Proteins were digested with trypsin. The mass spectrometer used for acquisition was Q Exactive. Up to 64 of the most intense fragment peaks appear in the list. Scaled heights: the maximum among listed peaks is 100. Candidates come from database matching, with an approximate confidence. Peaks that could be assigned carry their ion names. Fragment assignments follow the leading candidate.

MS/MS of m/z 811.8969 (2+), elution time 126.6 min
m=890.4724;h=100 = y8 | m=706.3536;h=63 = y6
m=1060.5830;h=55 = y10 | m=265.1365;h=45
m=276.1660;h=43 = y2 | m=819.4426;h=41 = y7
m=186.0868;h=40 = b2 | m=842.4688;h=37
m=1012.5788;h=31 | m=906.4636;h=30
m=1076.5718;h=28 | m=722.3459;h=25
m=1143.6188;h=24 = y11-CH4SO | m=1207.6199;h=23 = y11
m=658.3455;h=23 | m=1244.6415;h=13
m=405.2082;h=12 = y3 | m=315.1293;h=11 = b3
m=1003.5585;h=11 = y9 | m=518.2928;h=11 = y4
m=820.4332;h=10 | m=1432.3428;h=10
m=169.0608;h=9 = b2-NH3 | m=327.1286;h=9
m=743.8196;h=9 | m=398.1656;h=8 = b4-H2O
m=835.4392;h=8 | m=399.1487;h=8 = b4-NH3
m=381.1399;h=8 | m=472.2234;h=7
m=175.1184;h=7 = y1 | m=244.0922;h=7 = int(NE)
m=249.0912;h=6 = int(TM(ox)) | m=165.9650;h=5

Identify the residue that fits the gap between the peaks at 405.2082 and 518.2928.
A gap of 113.0846 fits leucine or isoleucine (L/I), residue mass 113.0841.

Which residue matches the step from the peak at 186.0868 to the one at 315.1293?
Observed difference: 129.0425. Matching residue: glutamate (E). Residue mass: 129.0426.

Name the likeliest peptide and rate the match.
ANETM(ox)GIALGMIETR
Match confidence: 0.99

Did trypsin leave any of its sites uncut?
No missed sites.

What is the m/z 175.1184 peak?
Ion: y1. m/z: 175.1184. Corresponds to the last residue (R), charge 1+.